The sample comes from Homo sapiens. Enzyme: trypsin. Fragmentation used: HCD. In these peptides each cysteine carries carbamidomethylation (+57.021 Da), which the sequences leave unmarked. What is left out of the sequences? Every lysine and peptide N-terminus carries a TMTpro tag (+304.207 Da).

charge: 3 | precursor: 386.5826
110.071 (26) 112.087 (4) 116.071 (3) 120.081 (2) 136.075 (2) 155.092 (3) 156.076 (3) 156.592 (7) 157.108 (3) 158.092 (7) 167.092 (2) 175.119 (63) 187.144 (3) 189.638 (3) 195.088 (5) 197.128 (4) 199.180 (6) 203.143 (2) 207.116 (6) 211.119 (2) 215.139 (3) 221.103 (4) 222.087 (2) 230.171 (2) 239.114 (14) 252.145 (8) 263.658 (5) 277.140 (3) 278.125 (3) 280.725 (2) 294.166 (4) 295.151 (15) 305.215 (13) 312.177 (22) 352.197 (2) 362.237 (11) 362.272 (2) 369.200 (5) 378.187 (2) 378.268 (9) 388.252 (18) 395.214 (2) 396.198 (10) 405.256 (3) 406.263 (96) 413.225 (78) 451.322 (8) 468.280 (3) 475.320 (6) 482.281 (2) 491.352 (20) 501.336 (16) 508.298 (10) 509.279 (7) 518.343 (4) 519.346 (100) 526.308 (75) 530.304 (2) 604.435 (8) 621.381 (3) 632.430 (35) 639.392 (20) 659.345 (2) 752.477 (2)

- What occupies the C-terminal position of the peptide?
  Arginine (R).

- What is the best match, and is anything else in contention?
  TLLLTHR
Estimated confidence: near certain, 99%

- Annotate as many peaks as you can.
  b2	519.346
b1	406.263
y3	413.225
y4	526.308
y1	175.119
b3	632.430
imm(H)	110.071
y2	312.177
a2	491.352
y5	639.392
b2-H2O	501.336
y2-NH3	295.151
internal TH	239.114
intact tag	305.215
y3-NH3	396.198
y4-H2O	508.298
a1	378.268
a3	604.435
y2²⁺	156.592
y4-NH3	509.279
y1-NH3	158.092
y3²⁺	207.116
y4²⁺	263.658
internal LT-H2O	197.128
internal TH-H2O	221.103
imm(R-NH3)	112.087
y2-H2O	294.166
internal LT	215.139
y1-H2O	157.108
y5-H2O	621.381
internal LT-CO	187.144
y3-H2O	395.214
internal LTH	352.197
y6	752.477
internal TH-CO	211.119

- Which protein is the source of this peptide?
  5-taurinomethyluridine-[tRNA] synthase subunit MTO1, mitochondrial (MTO1, Q9Y2Z2), residues 62 to 68.

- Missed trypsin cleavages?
  There are none.

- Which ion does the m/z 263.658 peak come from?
  What appears at m/z 263.658 is y4²⁺, namely the last 4 residues (LTHR), charge 2+.

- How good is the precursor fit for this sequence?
  The mass error is +0.6 ppm, as the calculated m/z is 386.5824.